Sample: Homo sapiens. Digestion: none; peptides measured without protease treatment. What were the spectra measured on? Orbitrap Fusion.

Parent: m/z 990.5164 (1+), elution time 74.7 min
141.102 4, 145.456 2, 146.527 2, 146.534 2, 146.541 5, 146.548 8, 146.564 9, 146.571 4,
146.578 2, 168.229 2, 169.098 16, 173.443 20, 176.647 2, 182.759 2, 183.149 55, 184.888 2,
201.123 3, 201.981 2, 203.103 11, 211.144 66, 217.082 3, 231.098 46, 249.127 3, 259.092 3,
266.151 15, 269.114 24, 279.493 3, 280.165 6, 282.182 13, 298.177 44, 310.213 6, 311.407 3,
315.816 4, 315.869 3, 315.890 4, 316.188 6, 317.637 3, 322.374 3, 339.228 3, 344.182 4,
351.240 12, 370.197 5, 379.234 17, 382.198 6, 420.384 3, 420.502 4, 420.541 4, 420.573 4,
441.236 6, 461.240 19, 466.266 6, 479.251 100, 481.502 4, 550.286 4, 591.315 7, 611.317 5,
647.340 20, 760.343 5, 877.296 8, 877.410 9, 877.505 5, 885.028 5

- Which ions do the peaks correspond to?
  - 269.114: y2 +SY
- 382.198: y3 +L
- 479.251: y4 +P
- 550.286: y5 +A
- 647.340: y6 +P
- 231.098: b2 +TE
- 344.182: b3 +L
- 441.236: b4 +P
- 461.240: y4-H2O
- 591.315: b6-H2O
- 203.103: a2
- 316.188: a3
- 266.151: int(PAP)
- 280.165: int(PLS-H2O)
- 282.182: int(LPA)
- 298.177: int(PLS)
- 379.234: int(LPAP)
- 466.266: int(PAPLS)

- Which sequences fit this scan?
  1. TELPAPLSY - confident, 99%

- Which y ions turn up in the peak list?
  y2, y3, y4, y5 and y6.

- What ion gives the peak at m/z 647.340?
  The ion y6 gives the peak at m/z 647.340; it corresponds to the last 6 residues (PAPLSY), charge 1+.

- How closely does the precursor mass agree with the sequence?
  Theoretical m/z = 990.5142, thus error = +2.2 ppm.

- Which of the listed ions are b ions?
  b2, b3 and b4.